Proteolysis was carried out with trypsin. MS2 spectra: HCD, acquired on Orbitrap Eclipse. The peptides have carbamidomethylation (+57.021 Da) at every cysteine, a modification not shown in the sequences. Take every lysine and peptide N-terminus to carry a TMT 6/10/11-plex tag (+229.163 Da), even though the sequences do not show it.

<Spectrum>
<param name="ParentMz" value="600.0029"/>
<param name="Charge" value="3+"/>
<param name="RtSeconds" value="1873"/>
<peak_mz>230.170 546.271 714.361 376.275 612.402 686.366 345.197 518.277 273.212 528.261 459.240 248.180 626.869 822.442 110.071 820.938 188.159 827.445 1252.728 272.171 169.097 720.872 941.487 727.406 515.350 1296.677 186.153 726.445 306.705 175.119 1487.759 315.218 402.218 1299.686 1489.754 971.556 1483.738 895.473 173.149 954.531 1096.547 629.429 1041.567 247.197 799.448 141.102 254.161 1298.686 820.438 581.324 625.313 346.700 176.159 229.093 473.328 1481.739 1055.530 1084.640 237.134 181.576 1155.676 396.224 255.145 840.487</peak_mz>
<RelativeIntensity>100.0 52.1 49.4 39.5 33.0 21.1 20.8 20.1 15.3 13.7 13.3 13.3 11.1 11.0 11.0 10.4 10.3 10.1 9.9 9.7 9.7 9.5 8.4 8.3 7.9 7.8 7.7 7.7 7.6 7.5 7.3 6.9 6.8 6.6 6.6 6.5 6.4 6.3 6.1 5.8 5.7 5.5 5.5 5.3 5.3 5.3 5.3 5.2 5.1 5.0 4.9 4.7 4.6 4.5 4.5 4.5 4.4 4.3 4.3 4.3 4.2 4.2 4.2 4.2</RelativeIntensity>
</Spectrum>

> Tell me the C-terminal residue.
K = lysine.

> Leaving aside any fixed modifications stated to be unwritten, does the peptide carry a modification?
Yes, it bears deamidation on N1.

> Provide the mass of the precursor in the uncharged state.
1796.987 Da, the result of (m/z minus 1.00728) times 3.

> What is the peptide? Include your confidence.
  N[+0.9840]GGSPALNNNPRK [firm]

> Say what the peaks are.
intact tag 230.170, b4 546.271, b6 714.361, y1 376.275, y3-NH3 612.402, a6 686.366, b1 345.197, a4 518.277, b4-H2O 528.261, b3 459.240, y9 2+ 626.869, b7 827.445, y9 1252.728, int PA 169.097, b8 941.487, y12 2+ 727.406, y2-NH3 515.350, y4-NH3 726.445, y3-NH3 2+ 306.705, y3 2+ 315.218, b2 402.218, y6 971.556, y6-NH3 954.531, y3 629.429, a7 799.448, int PA-CO 141.102, int PR 254.161, b5-H2O 625.313, int NN 229.093, b9 1055.530, y7 1084.640, y8 1155.676, int PALN 396.224, y5-NH3 840.487

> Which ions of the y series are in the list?
y1, y3, y6, y7, y8, y9 and y12.

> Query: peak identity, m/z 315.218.
m/z 315.218 is y3 2+: the last 3 residues (PRK), charge 2+.

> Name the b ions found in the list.
b1, b2, b3, b4, b6, b7, b8 and b9.